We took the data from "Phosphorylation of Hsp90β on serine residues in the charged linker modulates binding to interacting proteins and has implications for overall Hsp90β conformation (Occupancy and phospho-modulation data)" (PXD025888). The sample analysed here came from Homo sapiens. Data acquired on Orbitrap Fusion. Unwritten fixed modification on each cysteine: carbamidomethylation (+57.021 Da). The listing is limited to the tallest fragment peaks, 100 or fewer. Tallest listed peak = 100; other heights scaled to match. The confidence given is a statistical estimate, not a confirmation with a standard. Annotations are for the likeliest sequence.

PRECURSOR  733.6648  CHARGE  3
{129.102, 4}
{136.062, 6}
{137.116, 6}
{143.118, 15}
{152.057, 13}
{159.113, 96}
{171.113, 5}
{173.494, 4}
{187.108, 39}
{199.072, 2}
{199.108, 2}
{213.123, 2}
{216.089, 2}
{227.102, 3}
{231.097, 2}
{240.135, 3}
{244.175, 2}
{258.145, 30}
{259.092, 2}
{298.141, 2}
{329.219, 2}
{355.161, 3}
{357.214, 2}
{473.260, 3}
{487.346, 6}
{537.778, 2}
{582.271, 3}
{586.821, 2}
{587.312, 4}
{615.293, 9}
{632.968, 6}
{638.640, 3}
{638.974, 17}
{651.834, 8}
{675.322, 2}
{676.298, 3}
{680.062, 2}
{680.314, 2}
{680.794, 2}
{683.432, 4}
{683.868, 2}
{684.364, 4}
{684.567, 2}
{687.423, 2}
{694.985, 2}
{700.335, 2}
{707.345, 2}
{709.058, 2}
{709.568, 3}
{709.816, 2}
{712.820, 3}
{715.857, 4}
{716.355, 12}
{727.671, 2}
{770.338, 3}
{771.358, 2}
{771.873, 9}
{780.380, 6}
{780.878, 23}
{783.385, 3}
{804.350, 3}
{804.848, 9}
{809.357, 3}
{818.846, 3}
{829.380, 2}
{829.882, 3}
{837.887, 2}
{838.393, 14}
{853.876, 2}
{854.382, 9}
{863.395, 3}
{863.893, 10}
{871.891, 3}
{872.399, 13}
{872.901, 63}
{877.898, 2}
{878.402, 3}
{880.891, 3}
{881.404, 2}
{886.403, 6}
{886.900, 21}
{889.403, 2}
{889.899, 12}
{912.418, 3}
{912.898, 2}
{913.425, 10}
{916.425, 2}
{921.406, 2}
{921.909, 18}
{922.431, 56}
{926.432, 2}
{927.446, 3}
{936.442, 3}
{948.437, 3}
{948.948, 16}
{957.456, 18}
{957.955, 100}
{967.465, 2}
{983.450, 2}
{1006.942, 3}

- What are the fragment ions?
  487.346 is y3, 244.175 is y3^2, 687.423 is y5, 473.260 is y7^2, 537.778 is y8^2, 587.312 is y9^2, 651.834 is y10^2, 716.355 is y11^2, 780.878 is y12^2, 838.393 is y13^2, 1006.942 is y16^2, 187.108 is b2, 258.145 is b3, 357.214 is b4, 137.116 is y1-H2O, 707.345 is y11-H2O^2, 771.873 is y12-H2O^2, 829.380 is y13-H2O^2, 829.882 is y13-NH3^2, 872.901 is y14-H3PO4^2, 922.431 is y15-H3PO4^2, 957.955 is y16-H3PO4^2, 240.135 is b3-H2O, 159.113 is a2, 329.219 is a4, 727.671 is parent-H2O^3, 143.118 is int. VA-CO, 171.113 is int. VA, 231.097 is int. EE-CO, 259.092 is int. EE

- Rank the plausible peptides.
  1) SVAVS(+79.97)DEEEVEEEAER(+10.01)R(+10.01)K(+8.01) (0.99)

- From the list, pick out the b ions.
  b2, b3 and b4.

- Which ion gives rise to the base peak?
  The ion y16-H3PO4^2 gives the peak at m/z 957.955; it corresponds to the last 16 residues (AVSDEEEVEEEAERRK), charge 2+ after loss of phosphoric acid.

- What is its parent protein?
  ATPase MORC2 (MORC2, Q9Y6X9), residues 739 to 756.

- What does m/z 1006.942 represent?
  For m/z 1006.942, the assignment is y16^2: the last 16 residues (AVSDEEEVEEEAERRK), charge 2+.